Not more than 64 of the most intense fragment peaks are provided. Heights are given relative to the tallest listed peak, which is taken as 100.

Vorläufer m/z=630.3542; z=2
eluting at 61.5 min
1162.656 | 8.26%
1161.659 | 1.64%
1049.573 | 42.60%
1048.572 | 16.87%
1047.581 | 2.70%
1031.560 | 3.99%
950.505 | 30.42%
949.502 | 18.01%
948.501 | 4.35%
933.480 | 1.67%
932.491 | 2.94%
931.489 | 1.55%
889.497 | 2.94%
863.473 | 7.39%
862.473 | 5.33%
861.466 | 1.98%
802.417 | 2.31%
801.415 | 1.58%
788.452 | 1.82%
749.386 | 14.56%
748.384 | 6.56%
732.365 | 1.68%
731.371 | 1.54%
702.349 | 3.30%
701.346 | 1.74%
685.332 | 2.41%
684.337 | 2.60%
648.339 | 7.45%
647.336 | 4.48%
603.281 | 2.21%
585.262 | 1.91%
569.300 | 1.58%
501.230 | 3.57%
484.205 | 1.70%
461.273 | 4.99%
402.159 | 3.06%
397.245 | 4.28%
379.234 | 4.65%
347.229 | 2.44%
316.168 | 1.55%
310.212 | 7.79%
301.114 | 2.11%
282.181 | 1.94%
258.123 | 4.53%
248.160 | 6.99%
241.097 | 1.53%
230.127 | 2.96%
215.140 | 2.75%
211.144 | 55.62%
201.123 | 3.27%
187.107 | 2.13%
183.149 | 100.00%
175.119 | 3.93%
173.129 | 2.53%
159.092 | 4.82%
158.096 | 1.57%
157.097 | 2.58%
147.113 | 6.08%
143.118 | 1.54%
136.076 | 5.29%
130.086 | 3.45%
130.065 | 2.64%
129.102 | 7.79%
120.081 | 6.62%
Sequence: WAITAVDSIVGK (confidence 90%)
Molecular formula: C58H94N14O17
Calculated monoisotopic mass: 1258.6921 Da
Backbone bonds with an ion: 4 of 11
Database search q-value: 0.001
Observed mass: 1258.694 Da
Fragment annotation:
ion	m/z
y1-H2O	129.102
y1	147.113
imm(W)	159.092
b2	258.123
y1-NH3	130.086
a2	230.127
y9	889.497
y2-NH3	187.107
y8	788.452

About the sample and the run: Sample details: organism: Metallosphaera javensis; material: whole cells; treatment: none (host monoculture). Proteins were digested with trypsin. Instrument = Orbitrap Exploris 480; fragmentation = HCD.